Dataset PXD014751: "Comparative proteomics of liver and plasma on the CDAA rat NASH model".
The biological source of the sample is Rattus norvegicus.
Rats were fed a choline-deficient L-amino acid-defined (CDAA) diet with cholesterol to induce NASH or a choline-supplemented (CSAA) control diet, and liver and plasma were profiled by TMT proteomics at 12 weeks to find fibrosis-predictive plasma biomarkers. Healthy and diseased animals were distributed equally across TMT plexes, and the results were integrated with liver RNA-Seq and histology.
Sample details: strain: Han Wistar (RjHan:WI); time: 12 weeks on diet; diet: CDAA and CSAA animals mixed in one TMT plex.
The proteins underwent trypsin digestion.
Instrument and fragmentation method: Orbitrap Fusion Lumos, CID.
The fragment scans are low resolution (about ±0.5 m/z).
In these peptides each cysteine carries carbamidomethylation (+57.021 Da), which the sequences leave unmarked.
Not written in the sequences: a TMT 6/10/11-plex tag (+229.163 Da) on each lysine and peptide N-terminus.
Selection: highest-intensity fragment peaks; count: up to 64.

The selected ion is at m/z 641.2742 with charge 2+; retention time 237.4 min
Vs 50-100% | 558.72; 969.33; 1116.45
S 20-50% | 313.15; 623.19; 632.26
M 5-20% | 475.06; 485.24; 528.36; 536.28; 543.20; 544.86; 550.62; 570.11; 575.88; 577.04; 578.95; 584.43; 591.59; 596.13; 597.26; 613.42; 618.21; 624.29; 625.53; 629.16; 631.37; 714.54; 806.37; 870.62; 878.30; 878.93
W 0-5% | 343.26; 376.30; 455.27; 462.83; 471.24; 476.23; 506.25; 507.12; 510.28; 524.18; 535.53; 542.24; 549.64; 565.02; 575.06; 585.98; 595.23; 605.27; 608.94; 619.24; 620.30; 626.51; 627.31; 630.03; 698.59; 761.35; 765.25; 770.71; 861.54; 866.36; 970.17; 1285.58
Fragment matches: y2 at 313.15 | y6 at 866.36 | b4 at 806.37 | b5 at 969.33 | b6 at 1116.45 | precursor-H2O++ at 632.26 | b5 M+1 at 970.17
Likeliest peptide: WCDDYFF
How sure: 99%
Calculated monoisotopic mass: 1280.5375 Da
Precursor mass error: -2.8 ppm
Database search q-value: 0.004
Protein's organism: Rattus norvegicus
Observed mass: 1280.534 Da
Cleavage: one end was not made by the enzyme